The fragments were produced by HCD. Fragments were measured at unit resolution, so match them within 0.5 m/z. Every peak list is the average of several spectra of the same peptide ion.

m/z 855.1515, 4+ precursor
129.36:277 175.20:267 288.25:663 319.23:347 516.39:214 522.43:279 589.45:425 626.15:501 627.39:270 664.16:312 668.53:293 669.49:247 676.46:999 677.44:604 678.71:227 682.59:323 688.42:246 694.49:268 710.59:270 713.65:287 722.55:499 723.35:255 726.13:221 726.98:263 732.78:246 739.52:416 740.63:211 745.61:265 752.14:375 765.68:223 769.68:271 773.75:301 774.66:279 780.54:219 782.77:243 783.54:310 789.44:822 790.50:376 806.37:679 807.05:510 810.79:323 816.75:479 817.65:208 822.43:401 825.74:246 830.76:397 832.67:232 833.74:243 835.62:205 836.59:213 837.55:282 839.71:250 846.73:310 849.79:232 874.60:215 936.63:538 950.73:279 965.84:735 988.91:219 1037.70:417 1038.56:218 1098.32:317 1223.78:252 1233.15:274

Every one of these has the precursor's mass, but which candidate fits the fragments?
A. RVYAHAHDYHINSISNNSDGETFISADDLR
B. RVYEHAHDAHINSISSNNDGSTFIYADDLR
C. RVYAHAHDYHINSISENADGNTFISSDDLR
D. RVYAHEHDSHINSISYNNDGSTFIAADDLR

A

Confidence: 99%
Labelled peaks:
* 175.20 = y1
* 288.25 = y2
* 589.45 = y5
* 626.15 = b10^2
* 676.46 = y6
* 682.59 = b11^2
* 713.65 = y13^2
* 732.78 = b19^3
* 739.52 = b12^2
* 789.44 = y7
* 790.50 = y7+i
* 835.62 = b7
* 839.71 = b14^2
* 936.63 = y8
* 950.73 = b8
* 1037.70 = y9
* 1038.56 = y9+i
* 1098.32 = b19^2
* 1223.78 = y11